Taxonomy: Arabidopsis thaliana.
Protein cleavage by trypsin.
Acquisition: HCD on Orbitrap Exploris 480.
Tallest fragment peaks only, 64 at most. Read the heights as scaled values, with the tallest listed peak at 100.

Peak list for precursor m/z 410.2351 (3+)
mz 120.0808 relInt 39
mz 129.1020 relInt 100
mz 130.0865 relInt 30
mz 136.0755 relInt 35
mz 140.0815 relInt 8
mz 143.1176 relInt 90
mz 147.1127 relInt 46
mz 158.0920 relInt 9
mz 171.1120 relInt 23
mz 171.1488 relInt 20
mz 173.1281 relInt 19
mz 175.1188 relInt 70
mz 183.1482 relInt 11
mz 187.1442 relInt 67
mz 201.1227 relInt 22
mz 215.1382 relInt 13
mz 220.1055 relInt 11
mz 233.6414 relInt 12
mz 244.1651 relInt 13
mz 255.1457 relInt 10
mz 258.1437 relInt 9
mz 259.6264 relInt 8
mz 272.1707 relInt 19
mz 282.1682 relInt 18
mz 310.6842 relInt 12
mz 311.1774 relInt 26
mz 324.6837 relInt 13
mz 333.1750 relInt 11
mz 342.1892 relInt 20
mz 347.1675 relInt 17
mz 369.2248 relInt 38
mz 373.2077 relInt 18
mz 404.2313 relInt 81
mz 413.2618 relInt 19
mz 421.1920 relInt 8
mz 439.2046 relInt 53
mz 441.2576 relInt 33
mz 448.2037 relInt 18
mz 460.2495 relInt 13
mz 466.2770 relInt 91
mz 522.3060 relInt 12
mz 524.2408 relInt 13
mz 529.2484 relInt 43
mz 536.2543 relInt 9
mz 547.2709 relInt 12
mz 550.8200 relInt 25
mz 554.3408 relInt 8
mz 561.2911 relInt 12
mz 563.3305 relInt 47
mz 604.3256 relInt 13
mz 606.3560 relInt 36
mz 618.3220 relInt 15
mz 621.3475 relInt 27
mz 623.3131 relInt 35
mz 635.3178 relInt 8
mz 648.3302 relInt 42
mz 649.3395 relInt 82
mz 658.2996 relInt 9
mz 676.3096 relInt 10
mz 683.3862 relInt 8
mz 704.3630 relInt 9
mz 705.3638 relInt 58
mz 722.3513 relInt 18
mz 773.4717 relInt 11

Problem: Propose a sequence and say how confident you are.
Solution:
#1 QGGGRPLPPPPR [0.99]

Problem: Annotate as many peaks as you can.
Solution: 466.2770 is y4; 649.3395 is b7-NH3; 404.2313 is parent-H2O 3+; 175.1188 is y1; 439.2046 is b5-NH3; 563.3305 is y5; 369.2248 is y3; 550.8200 is y11 2+; 272.1707 is y2; 282.1682 is y5 2+; 373.2077 is b8-H2O 2+; 324.6837 is b7-H2O 2+; 522.3060 is y10 2+; 233.6414 is y4 2+; 220.1055 is b5-NH3 2+; 773.4717 is y7; 255.1457 is y2-NH3; 158.0920 is a2; 536.2543 is b6-NH3

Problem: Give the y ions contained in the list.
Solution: y1, y2, y3, y4, y5, y7, y10 and y11.